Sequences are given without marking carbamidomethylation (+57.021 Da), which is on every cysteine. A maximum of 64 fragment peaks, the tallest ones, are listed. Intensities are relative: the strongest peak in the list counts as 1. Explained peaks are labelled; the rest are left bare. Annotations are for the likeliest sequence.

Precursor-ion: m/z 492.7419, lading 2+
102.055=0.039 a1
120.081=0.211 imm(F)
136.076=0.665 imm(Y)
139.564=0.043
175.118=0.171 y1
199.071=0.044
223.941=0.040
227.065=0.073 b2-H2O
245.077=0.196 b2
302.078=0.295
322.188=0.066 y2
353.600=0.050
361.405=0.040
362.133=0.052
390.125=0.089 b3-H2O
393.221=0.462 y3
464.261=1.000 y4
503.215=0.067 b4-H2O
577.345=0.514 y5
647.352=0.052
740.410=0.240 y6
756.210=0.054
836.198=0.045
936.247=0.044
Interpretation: EDYLAAFR, almost certain, 99%
Modified residues: none; Elemental formula: C45H65N11O14; Explained intensity: 83%; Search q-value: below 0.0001; From protein: UPF0291 protein BSQ49_06780 (BSQ49_06780, A0A3Q8CSY5); Position in protein: 38-45; Organism: Liquorilactobacillus hordei; Precursor neutral mass: 983.469 Da; Residues the ladder does not order: E1-D2

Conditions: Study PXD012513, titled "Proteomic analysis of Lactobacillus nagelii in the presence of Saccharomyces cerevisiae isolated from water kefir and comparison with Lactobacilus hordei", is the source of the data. Conditions of this sample: organism: Liquorilactobacillus hordei; strain: TMW 1.1822; material: whole culture cells; treatment: none (single culture); time: 10 hour; medium: water kefir medium. Cleaved with trypsin. The mass spectrometer used was Q Exactive HF, with HCD as the fragmentation method.